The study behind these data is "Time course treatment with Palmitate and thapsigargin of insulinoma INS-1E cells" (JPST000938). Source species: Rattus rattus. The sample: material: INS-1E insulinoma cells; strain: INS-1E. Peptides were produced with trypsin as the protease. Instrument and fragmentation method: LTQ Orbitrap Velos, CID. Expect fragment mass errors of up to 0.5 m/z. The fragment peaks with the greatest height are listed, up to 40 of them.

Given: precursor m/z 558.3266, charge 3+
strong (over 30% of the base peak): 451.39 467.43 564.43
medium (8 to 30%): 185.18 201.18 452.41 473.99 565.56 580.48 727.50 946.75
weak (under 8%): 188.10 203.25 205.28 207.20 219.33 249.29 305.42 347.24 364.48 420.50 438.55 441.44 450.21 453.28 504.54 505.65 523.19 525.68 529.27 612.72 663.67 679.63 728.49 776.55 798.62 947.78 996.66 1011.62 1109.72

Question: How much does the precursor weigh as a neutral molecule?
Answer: Taking the proton mass 1.00728 off the m/z and then multiplying by 3 gives 1671.958 Da.

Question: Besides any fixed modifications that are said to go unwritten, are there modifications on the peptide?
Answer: Yes - an iTRAQ 8-plex tag on the N-terminus and an iTRAQ 8-plex tag on K9.

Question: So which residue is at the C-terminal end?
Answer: Residue: lysine (K).

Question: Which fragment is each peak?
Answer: y3 2+ 364.48 | b5 2+ 438.55 | y1 451.39 | y1 isotope 452.41 | b6 2+ 473.99 | y2 564.43 | y2 isotope 565.56 | y3 727.50 | y3 isotope 728.49 | b4 776.55 | y4 798.62 | b6 946.75 | b6 isotope 947.78 | b7 1109.72

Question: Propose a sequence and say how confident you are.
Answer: [+304.2054]-DNIEVAYLK[+304.2054]
Probability correct: 99%
Other possibilities: none found

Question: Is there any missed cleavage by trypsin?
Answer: Count: 0.

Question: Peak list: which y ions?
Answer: y1, y2, y3 and y4.